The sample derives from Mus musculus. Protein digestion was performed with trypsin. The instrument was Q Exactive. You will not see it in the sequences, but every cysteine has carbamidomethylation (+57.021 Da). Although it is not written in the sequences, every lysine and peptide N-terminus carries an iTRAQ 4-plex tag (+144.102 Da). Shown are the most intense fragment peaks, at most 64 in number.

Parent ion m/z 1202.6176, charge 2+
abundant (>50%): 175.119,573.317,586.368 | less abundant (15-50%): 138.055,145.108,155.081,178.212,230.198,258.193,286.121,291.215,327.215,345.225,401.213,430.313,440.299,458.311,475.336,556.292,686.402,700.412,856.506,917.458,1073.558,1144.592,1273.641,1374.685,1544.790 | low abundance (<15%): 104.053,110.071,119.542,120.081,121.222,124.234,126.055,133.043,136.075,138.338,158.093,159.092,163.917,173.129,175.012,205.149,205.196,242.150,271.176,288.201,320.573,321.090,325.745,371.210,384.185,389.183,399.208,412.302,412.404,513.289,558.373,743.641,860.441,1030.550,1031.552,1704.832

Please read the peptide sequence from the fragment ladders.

The precursor is at m/z 1202.6176, its charge is 2+, and its neutral mass is 2403.221 Da.

From the C-terminus, the y series, with water plus one proton (19.018) as its origin:
y1 175.119: +156.101 = R
y2 288.201: +113.082 = L/I
y? 573.317: +285.116 = an unresolved gap
y? 686.402: +113.085 = L/I
y? 856.506: +170.104 = perhaps A + V, or G + L/I (order unknown)
y? 1073.558: +217.052 = perhaps C(+57.02) + G (order unknown)
y? 1144.592: +71.034 = A
y? 1273.641: +129.049 = E
y? 1374.685: +101.044 = T
y? 1544.790: +170.105 = perhaps A + V, or G + L/I (order unknown)
y? 1704.832: +160.042 = C(+57.02)
Going from the last y ion to the whole peptide (MH+): 699.40 = an unresolved gap

b ions in order from the N-terminus, measured from a proton (1.007):
b1 258.193: +257.186 = L/I with the terminal +144.10
b2 345.225: +87.032 = S
b3 458.311: +113.086 = L/I
b4 586.368: +128.057 = Q
b5 700.412: +114.044 = N
b6 860.441: +160.029 = C(+57.02)
b7 917.458: +57.017 = G
b8 1030.550: +113.092 = L/I

Together the steps give LSLQNCGLTEA[217.052 Da][170.104 Da]L[285.116 Da]LR, with each open stretch written as its mass. Mass does not tell L from I, so L stands for either.

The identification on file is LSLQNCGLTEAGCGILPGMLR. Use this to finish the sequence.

GC[Carbamidomethyl] accounts for the 217.052 gap (calc. 217.052).
GI accounts for the 170.104 gap (calc. 170.106).
PGM accounts for the 285.116 gap (calc. 285.115).
Calculated mass 2403.219 Da; observed 2403.221 Da.

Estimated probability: 0.99
Assigned peaks: y1 = 175.119 | y2 = 288.201 | y5 = 573.317 | y6 = 686.402 | y8 = 856.506 | y10 = 1073.558 | y11 = 1144.592 | y12 = 1273.641 | y13 = 1374.685 | y15 = 1544.790 | y16 = 1704.832 | b1 = 258.193 | b2 = 345.225 | b3 = 458.311 | b4 = 586.368 | b5 = 700.412 | b6 = 860.441 | b7 = 917.458 | b8 = 1030.550 | y1-NH3 = 158.093 | y2-NH3 = 271.176 | y5-NH3 = 556.292 | b2-H2O = 327.215 | b3-H2O = 440.299 | a1 = 230.198 | a3 = 430.313 | a4 = 558.373 | int(PG) = 155.081 | int(LQ) = 242.150 | int(PGM) = 286.121 | int(LPGM) = 399.208 | immonium M = 104.053 | immonium C(cam) = 133.043 | cleaved tag = 145.108 | b8+i = 1031.552